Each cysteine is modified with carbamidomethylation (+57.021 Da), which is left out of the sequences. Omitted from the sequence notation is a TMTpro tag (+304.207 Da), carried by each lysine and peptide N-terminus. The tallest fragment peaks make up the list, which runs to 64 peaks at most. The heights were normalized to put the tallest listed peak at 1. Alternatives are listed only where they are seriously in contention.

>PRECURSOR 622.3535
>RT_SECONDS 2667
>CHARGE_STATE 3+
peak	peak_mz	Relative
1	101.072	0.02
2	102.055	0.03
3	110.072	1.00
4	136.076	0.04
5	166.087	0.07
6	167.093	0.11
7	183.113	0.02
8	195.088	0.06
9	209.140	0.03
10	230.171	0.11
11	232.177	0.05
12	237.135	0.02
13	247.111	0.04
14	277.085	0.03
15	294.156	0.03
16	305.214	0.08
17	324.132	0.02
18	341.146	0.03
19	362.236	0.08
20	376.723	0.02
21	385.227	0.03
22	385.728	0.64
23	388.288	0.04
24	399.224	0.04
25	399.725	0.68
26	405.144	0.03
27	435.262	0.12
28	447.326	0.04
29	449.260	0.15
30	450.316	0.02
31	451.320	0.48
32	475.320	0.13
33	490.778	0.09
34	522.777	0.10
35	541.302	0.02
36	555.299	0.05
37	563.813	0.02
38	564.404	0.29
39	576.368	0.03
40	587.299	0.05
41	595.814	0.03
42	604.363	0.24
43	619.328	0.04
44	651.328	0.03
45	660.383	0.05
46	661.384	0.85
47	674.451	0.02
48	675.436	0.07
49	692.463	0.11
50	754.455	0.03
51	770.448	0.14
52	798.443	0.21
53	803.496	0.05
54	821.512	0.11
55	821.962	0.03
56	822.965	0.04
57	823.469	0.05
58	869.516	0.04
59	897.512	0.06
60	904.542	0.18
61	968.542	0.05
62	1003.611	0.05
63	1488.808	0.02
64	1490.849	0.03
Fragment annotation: 451.320 [y1], 564.404 [y2], 692.463 [y3], 821.512 [y4], 968.542 [y5], 362.236 [b1], 475.320 [b2], 604.363 [b3], 661.384 [b4], 798.443 [b5], 399.725 [b5^2+], 897.512 [b6], 449.260 [b6^2+], 522.777 [b7^2+], 587.299 [b8^2+], 651.328 [b9^2+], 674.451 [y3-H2O], 675.436 [y3-NH3], 803.496 [y4-H2O], 904.542 [y5-CH4SO], 1003.611 [y6-CH4SO], 447.326 [a2], 576.368 [a3], 770.448 [a5], 869.516 [a6], 167.093 [internal GH-CO], 195.088 [internal GH], 209.140 [internal HV-CO], 237.135 [internal HV], 247.111 [internal VM[Oxidation]], 277.085 [internal M[Oxidation]E], 294.156 [internal GHV], 324.132 [internal EGH], 405.144 [internal M[Oxidation]EQ], 101.072 [imm(Q)], 102.055 [imm(E)], 110.072 [imm(H)], 305.214 [intact tag]
What it could be:
* GLEGHVM[Oxidation]EQLK | 0.99
Theoretical neutral mass: 1864.0374 Da; Precursor error: +0.7 ppm; Matched intensity: 77%; Cleavages seen: 10 of 10; Precursor neutral mass: 1864.039 Da

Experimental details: Origin (species): Arabidopsis thaliana. The sample: material: seedlings; medium: MS solid medium. The digesting enzyme was trypsin. Instrument and fragmentation method: Q Exactive HF, HCD.